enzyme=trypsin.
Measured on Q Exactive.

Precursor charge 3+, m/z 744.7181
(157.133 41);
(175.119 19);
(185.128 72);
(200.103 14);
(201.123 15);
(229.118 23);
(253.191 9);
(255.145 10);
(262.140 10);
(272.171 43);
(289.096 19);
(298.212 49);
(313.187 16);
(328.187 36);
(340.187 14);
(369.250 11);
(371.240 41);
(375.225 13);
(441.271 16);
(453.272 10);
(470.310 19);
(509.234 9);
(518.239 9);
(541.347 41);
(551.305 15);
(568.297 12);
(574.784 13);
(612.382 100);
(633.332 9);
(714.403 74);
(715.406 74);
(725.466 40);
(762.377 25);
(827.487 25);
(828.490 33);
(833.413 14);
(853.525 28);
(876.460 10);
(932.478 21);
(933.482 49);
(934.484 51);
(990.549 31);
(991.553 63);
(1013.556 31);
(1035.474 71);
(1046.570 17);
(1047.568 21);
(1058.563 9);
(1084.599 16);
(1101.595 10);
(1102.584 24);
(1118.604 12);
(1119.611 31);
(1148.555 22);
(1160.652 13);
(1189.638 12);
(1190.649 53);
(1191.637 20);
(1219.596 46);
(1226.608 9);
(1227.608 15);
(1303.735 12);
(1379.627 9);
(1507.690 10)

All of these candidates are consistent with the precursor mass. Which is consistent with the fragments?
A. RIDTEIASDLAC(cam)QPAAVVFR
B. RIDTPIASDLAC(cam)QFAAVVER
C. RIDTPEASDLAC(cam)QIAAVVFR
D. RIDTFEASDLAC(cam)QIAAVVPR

RIDTFEASDLAC(cam)QIAAVVPR, candidate D. b and y ion matches: 1 for A, 1 for B, 1 for C and 20 for D.

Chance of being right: 0.99
Fragment annotation:
- y6+, 612.38
- b9+, 1035.47
- b11+, 1219.60
- y2+, 272.17
- y3+, 371.24
- y5+, 541.35
- y7+, 725.47
- y9+, 1013.56
- y8+, 853.53
- b6+, 762.38
- b10+, 1148.56
- y4+, 470.31
- y1+, 175.12
- internal QIA, 313.19
- y10+, 1084.60
- b7+, 833.41
- b10++, 574.78
- y2-NH3+, 255.15
- b13+, 1507.69
- b5+, 633.33
- b9++, 518.24
- b12+, 1379.63
- b9-H2O++, 509.23